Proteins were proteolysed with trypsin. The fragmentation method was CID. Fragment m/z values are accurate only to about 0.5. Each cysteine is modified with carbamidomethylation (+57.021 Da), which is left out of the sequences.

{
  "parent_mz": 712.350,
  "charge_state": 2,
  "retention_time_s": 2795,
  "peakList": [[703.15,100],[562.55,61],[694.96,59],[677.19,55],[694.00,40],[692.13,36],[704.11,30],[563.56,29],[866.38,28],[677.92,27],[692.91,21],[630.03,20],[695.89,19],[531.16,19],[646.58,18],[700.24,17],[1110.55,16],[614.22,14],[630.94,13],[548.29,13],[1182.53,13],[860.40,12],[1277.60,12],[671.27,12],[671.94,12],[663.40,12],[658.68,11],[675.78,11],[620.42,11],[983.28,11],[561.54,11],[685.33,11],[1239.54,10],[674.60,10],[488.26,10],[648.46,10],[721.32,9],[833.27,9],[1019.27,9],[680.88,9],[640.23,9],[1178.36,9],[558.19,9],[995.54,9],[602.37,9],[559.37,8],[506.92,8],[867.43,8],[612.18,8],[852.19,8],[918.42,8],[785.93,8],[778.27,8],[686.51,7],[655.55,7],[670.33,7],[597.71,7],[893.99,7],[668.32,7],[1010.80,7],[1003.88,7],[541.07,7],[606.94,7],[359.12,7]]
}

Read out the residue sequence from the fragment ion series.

The uncharged mass of the precursor at m/z 712.350 (2+) is 1422.685 Da.

y ions in order from the C-terminus, measured from water plus a proton (19.018):
y 359.12: +340.10 = unidentified residues
y 488.26: +129.14 = E
y 646.58: +158.32 = tentatively A + S, or G + T, order unknown
y 866.38: +219.80 = tentatively G + Y, order unknown
y 995.54: +129.16 = E
y 1110.55: +115.01 = D
y 1239.54: +128.99 = E
How far from the last y ion to MH+? 184.15 = tentatively A + L/I, or P + S, order unknown

From the N-terminus, the b series, with one proton (1.007) as its origin:
b 558.19: +557.18 = unidentified residues
b 721.32: +163.13 = Y
b 778.27: +56.95 = G
b 1178.36: +400.09 = unidentified residues
b 1277.60: +99.24 = V
Last b -> MH+ - H2O (whole peptide): 128.08 = K/Q

Given the precursor mass, the b ion at 1178.36 and the y ion at 359.12 break bonds that are 112.78 apart: L/I

Result: [184.15]EDEYG[158.32]ELV(K/Q), incomplete where a mass is shown. Leu and Ile weigh the same, so both are written L.

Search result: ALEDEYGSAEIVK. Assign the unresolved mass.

184.15: AL, 184.121 by calculation
158.32: SA, 158.069 by calculation
Total: 1422.688 Da calculated, 1422.685 Da from the precursor.

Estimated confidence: 99%
Peaks accounted for: y3 359.12 | y4 488.26 | b5 558.19 | y11^2 620.42 | y6 646.58 | y12^2 677.19 | y7-18 685.33 | b6 721.32 | b7 778.27 | y8 866.38 | y8+i 867.43 | b9-18 918.42 | y9 995.54 | y10 1110.55 | b11 1178.36 | y11 1239.54 | b12 1277.60